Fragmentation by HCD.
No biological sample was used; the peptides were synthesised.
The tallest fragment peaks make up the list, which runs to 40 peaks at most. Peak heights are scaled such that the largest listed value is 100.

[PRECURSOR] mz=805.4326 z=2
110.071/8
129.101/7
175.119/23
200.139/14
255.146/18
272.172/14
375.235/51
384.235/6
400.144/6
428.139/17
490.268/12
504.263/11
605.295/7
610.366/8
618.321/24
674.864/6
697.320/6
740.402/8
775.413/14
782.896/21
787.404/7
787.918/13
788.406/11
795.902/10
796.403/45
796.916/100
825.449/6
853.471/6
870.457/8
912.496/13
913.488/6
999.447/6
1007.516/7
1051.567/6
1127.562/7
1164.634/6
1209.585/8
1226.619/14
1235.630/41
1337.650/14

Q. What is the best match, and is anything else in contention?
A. NIRVNC(+57.02)LHLDLSR (99%)

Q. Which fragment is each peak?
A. 110.07 is H immonium; 175.12 is y1; 200.14 is a2; 375.24 is y3; 384.24 is b3; 490.27 is y4; 504.26 is b8^2+; 605.30 is y10-NH3^2+; 618.32 is b10^2+; 674.86 is b11^2+; 740.40 is y6; 796.92 is parent-NH3^2+; 870.46 is b7; 1007.52 is b8; 1127.56 is y9; 1209.59 is y10-NH3; 1226.62 is y10; 1235.63 is b10